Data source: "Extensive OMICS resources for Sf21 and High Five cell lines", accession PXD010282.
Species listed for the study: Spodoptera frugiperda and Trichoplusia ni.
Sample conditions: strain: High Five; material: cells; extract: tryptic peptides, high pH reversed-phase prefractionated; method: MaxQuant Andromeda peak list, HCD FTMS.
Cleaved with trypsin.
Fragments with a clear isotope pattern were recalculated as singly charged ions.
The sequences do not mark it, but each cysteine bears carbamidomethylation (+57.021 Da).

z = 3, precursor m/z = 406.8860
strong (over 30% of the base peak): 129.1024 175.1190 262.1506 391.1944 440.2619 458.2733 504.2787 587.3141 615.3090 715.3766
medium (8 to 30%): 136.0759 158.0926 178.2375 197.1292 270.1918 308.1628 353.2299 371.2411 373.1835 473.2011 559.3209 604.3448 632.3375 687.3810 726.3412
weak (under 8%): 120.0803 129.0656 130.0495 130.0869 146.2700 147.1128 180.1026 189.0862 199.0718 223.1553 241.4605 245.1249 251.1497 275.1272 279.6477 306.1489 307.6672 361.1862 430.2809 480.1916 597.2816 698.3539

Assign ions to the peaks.
* 175.1190 = y1+
* 262.1506 = y2+
* 391.1944 = y3+
* 504.2787 = y4+
* 632.3375 = y5+
* 270.1918 = b2+
* 371.2411 = b3+
* 458.2733 = b4+
* 587.3141 = b5+
* 715.3766 = b6+
* 158.0926 = y1-NH3+
* 245.1249 = y2-NH3+
* 373.1835 = y3-H2O+
* 615.3090 = y5-NH3+
* 307.6672 = y5-H2O++
* 308.1628 = y5-NH3++
* 353.2299 = b3-H2O+
* 440.2619 = b4-H2O+
* 698.3539 = b6-NH3+
* 430.2809 = a4+
* 559.3209 = a5+
* 687.3810 = a6+
* 189.0862 = int. TS

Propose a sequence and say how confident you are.
RLTSEQIESR
Certainty: 0.99
Alternatives: nothing close